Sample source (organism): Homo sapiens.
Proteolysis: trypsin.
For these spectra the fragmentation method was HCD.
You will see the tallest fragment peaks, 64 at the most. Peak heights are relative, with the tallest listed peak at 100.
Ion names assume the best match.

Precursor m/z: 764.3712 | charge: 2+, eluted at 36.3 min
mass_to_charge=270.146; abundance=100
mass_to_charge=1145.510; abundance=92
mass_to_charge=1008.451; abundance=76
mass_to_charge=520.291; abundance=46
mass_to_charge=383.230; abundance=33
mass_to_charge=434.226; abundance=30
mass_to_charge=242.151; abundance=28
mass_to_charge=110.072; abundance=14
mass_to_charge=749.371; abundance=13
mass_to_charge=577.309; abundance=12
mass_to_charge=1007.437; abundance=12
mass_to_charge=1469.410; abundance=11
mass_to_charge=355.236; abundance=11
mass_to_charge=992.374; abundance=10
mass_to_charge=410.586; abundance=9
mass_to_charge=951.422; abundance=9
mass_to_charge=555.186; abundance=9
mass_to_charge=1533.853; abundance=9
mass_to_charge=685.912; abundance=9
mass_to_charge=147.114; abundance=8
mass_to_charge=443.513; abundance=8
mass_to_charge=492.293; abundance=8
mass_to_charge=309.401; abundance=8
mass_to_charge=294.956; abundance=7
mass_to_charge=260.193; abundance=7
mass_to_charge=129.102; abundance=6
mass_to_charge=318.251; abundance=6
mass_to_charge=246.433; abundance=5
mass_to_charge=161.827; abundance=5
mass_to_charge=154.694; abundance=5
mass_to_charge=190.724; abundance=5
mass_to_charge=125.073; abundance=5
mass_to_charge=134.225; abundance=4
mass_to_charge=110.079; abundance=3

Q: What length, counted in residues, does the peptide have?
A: 14 residues.

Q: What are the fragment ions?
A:
147.114  y1+
434.226  y4+
749.371  y7+
951.422  y9+
1008.451  y10+
1145.510  y11+
270.146  b2+
383.230  b3+
520.291  b4+
577.309  b5+
129.102  y1-H2O+
242.151  a2+
355.236  a3+
492.293  a4+
110.072  H immonium

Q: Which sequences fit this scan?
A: [Acetyl]-NIIHGSDSVESAEK [99%]

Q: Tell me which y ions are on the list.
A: y1, y4, y7, y9, y10 and y11.

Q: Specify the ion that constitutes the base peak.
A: The ion observed at m/z 270.146 is b2+. It represents the first 2 residues (NI), charge 1+.

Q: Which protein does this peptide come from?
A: Nucleoside diphosphate kinase A (NME1, P15531), residues 115 to 128.